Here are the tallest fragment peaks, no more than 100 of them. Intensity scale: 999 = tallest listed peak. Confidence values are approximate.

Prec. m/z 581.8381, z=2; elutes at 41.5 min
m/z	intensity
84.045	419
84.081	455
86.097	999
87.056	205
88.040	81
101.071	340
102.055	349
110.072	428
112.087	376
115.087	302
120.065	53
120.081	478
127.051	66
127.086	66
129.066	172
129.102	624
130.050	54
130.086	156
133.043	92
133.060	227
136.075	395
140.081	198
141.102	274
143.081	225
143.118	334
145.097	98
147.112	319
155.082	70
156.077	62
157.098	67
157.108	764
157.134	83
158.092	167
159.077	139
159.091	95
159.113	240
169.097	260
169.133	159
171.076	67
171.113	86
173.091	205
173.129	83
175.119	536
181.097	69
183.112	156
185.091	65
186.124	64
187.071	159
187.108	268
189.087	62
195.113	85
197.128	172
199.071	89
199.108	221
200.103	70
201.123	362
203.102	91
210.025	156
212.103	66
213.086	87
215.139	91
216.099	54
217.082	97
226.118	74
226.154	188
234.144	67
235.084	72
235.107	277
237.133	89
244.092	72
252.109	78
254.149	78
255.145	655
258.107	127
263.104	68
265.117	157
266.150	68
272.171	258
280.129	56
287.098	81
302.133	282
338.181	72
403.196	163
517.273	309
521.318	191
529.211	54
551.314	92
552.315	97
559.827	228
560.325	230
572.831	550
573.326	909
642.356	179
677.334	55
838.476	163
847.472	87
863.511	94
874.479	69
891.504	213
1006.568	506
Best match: RPAPVPTATPR
Estimated confidence: 0.99
PTMs: none | Theoretical neutral mass: 1161.6618 Da | Error: -0.2 ppm | Share of listed intensity explained: 28% | Cleavages seen: 5 of 10 | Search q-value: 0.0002 | Protein: LIM domain-binding protein 3b isoform X1 (ldb3b, A0A8M2B2Z1) | Taxon: Danio rerio | Stretches of unproven order: P2-A3, P4-V5, P6-T9
Explained peaks:
573.326: prec-NH3++
157.108: y1-H2O
255.145: y2-NH3
572.831: prec-H2O++
175.119: y1
1006.568: y10
112.087: R-NH3 immonium
272.171: y2
891.504: b9
521.318: b5
642.356: y6
158.092: y1-NH3
838.476: y8
863.511: a9
237.133: b2-NH3
874.479: b9-NH3
266.150: int PAP

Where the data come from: The biological source of the sample is Danio rerio. Conditions of this sample: material: whole larvae; time: 6 days post fertilization. Proteins were cut into peptides with trypsin. Mass spectrometer: Q Exactive.